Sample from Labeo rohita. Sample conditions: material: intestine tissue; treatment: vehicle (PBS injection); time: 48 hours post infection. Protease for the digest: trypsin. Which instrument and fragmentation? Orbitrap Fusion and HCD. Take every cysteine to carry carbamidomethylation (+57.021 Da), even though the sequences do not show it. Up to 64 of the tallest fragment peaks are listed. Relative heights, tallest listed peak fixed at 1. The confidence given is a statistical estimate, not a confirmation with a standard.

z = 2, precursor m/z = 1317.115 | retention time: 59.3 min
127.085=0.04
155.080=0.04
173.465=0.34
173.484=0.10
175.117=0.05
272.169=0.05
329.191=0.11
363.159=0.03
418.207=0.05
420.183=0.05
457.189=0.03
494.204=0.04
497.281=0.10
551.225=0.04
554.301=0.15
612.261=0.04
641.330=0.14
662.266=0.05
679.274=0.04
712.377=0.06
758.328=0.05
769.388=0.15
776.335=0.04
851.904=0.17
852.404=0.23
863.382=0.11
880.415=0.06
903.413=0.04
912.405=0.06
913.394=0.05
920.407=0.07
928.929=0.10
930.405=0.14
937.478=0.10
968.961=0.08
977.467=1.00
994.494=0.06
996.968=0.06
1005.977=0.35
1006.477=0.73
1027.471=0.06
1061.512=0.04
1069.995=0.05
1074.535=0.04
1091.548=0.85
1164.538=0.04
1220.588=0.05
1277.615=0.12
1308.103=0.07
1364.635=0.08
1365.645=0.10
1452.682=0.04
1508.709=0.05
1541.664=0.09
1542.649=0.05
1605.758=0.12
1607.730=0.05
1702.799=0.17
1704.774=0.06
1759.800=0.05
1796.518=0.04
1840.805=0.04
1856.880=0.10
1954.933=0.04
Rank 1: GFTGMQGPPGPPGSSGEPGPAGASGPAGPR with an M+1 precursor - 99%
Modifications: none | Formula: C112H170N34O38S | Calculated mass: 2631.2136 Da | Bond coverage: 23 of 29 | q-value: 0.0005 | Precursor neutral mass: 2632.215 Da (M+1 peak) | Order not shown by the fragments: G1-G4, G13-S14, P20-A21, P26-A27
Peak labels:
127.085=0.04 internal GP-CO
155.080=0.04 internal GP
173.465=0.34 ?
173.484=0.10 ?
175.117=0.05 y1+
272.169=0.05 y2+
329.191=0.11 y3+
363.159=0.03 b4+
418.207=0.05 ?
420.183=0.05 ?
457.189=0.03 ?
494.204=0.04 b5+
497.281=0.10 y5+
551.225=0.04 ?
554.301=0.15 y6+
612.261=0.04 ?
641.330=0.14 y7+
662.266=0.05 ?
679.274=0.04 b7+
712.377=0.06 y8+
758.328=0.05 b8-H2O+
769.388=0.15 y9+
776.335=0.04 b8+
851.904=0.17 y20++
852.404=0.23 y20++ 13C
863.382=0.11 ?
880.415=0.06 y21++
903.413=0.04 ?
912.405=0.06 b10-H2O+
913.394=0.05 ?
920.407=0.07 ?
928.929=0.10 y22++
930.405=0.14 b10+
937.478=0.10 y11+
968.961=0.08 y23-NH3++
977.467=1.00 y23++
994.494=0.06 y12+
996.968=0.06 y24-H2O++
1005.977=0.35 y24++
1006.477=0.73 y24++ 13C
1027.471=0.06 b11+
1061.512=0.04 ?
1069.995=0.05 y25++
1074.535=0.04 y13-NH3+
1091.548=0.85 y13+
1164.538=0.04 ?
1220.588=0.05 y14+
1277.615=0.12 y15+
1308.103=0.07 p-NH3++
1364.635=0.08 y16+
1365.645=0.10 y16+ 13C
1452.682=0.04 ?
1508.709=0.05 y18+
1541.664=0.09 b17+
1542.649=0.05 ?
1605.758=0.12 y19+
1607.730=0.05 ?
1702.799=0.17 y20+
1704.774=0.06 ?
1759.800=0.05 y21+
1796.518=0.04 ?
1840.805=0.04 ?
1856.880=0.10 y22+
1954.933=0.04 ?